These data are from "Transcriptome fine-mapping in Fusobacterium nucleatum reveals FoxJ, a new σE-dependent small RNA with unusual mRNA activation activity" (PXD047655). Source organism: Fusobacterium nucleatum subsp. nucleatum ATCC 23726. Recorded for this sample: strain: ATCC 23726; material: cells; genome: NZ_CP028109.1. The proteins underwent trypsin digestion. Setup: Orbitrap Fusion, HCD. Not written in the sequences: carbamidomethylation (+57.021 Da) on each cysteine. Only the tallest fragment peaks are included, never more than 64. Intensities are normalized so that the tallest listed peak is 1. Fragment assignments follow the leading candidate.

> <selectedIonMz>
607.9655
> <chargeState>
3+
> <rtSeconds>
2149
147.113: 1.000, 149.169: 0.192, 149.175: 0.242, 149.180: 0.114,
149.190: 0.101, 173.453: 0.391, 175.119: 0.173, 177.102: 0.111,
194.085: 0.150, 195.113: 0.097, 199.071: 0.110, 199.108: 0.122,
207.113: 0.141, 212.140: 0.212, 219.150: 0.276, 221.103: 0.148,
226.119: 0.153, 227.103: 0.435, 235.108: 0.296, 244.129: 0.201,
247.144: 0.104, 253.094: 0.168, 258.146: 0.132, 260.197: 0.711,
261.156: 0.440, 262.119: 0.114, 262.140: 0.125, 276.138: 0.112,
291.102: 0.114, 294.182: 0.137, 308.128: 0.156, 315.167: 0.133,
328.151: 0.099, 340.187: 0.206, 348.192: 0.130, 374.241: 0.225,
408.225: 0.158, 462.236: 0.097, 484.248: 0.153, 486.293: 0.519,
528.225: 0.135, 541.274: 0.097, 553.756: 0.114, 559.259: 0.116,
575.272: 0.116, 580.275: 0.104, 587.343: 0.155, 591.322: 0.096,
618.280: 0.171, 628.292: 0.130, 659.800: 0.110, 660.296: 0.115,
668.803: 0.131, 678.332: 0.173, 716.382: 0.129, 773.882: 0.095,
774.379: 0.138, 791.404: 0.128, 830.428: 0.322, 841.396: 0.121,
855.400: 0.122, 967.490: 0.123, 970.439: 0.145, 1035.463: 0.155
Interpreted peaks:
mz,ion
147.113,y1 +K
260.197,y2 +L
486.293,y4 +PE
587.343,y5 +T
716.382,y6 +E
830.428,y7 +N
967.490,y8 +H
484.248,y8(2+)
773.882,y13(2+)
276.138,b2 +KM(ox)
528.225,b4 +HD
855.400,b7 +VVE
553.756,b9(2+) +HN
618.280,b10(2+) +E
668.803,b11(2+) +T
212.140,b2-CH4SO
791.404,b7-CH4SO
659.800,b11-H2O(2+)
660.296,b11-NH3(2+)
328.151,int(ETP)
340.187,int(PEL)
774.379,y13(2+) M+1
What it could be:
- KM(ox)HDVVEHNETPELK [0.99]
Modifications: oxidation on M2 | Formula: C77H124N22O27S | Calculated mass: 1820.8727 Da | Share of listed intensity explained: 42% | Cleavages seen: 9 of 14 | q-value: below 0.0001 | Protein: Large ribosomal subunit protein uL30 (rpmD, Q8RIH4) | Protein positions: 30-44 | Protein's organism: Fusobacterium nucleatum | Observed mass: 1820.875 Da